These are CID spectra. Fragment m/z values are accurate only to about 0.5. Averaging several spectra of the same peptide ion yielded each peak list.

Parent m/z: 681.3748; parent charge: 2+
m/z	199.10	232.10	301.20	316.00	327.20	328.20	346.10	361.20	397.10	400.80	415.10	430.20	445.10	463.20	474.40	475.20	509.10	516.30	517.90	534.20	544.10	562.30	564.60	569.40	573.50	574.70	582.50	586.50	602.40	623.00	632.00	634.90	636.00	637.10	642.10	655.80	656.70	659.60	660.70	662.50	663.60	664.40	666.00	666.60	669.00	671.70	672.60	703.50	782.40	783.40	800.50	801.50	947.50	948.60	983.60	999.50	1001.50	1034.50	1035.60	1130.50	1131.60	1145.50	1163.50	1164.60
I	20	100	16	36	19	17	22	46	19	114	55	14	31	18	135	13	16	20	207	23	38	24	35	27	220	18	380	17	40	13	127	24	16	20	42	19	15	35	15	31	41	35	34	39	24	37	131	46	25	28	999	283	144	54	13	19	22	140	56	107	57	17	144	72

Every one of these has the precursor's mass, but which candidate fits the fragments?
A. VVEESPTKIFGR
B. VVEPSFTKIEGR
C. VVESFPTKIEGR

(C)
Matched fragment ions of the b and y series: 12 for A, 16 for B and 21 for C.

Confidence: 0.99
Peak annotations: 199.10 -> b2; 232.10 -> y2; 361.20 -> y3; 400.80 -> y7^2+; 415.10 -> b4; 474.40 -> y4 or y8^2+; 517.90 -> y9^2+; 534.20 -> a5; 544.10 -> b5-H2O; 562.30 -> b5; 573.50 -> y10-H2O^2+; 582.50 -> y10^2+; 602.40 -> y5; 632.00 -> y11^2+; 672.60 -> prec-H2O^2+; 703.50 -> y6; 782.40 -> y7-H2O; 783.40 -> y7-NH3; 800.50 -> y7; 801.50 -> y7 isotope; 947.50 -> y8; 948.60 -> y8 isotope; 1001.50 -> b9; 1034.50 -> y9; 1035.60 -> y9 isotope; 1130.50 -> b10; 1131.60 -> b10 isotope; 1163.50 -> y10; 1164.60 -> y10 isotope